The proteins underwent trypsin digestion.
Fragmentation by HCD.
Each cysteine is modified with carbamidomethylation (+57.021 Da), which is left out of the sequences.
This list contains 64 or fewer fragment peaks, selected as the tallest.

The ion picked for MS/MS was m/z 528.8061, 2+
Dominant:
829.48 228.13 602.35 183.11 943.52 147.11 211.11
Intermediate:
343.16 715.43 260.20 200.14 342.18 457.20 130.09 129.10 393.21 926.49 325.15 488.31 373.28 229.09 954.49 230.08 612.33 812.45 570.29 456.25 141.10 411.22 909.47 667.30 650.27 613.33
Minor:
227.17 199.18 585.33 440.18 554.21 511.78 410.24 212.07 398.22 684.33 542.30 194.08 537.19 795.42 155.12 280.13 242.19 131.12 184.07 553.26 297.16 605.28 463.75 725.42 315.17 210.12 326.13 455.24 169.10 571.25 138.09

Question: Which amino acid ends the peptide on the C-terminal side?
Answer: Lysine (K)

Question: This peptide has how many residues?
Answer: 9 residues long.

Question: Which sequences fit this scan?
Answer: LNNINDILK (99%)

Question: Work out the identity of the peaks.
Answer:
m/z 829.48: y7
m/z 228.13: b2
m/z 602.35: y5
m/z 943.52: y8
m/z 147.11: y1
m/z 211.11: b2-NH3
m/z 343.16: internal IND
m/z 715.43: y6
m/z 260.20: y2
m/z 200.14: a2
m/z 342.18: b3
m/z 457.20: internal NIND
m/z 130.09: y1-NH3
m/z 129.10: y1-H2O
m/z 926.49: y8-NH3
m/z 325.15: b3-NH3
m/z 488.31: y4
m/z 373.28: y3
m/z 229.09: internal NN
m/z 230.08: internal ND
m/z 812.45: y7-NH3
m/z 456.25: internal INDI
m/z 667.30: b6-NH3
m/z 227.17: internal IL
m/z 199.18: internal IL-CO
m/z 585.33: y5-NH3
m/z 684.33: b6
m/z 242.19: y2-H2O
m/z 463.75: y8-NH3++
m/z 210.12: b2-H2O